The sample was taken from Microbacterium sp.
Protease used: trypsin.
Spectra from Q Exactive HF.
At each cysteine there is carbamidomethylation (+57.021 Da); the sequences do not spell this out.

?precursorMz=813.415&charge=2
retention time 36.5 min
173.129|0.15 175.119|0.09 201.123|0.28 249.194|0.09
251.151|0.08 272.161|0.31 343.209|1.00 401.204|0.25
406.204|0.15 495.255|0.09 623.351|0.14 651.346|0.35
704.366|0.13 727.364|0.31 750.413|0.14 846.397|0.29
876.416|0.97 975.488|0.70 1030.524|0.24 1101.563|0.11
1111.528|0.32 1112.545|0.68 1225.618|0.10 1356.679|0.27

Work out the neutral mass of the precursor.
From (m/z − 1.00728) × 2 we get 1624.815 Da.

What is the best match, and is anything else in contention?
SLAELHVGDQVASGSR
ID confidence: near certain
Other possibilities: none

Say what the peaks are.
175.119 y1+
406.204 y4+
704.366 y7+
876.416 y9+
975.488 y10+
1112.545 y11+
1225.618 y12+
201.123 b2+
272.161 b3+
401.204 b4+
651.346 b6+
750.413 b7+
173.129 a2+
623.351 a6+
251.151 internal LH
Probably co-isolated: ATPPASAALTSEADPAR [z=2] - y3+ 343.209, y8+ 846.397, y10+ 1030.524, y14+ 1356.679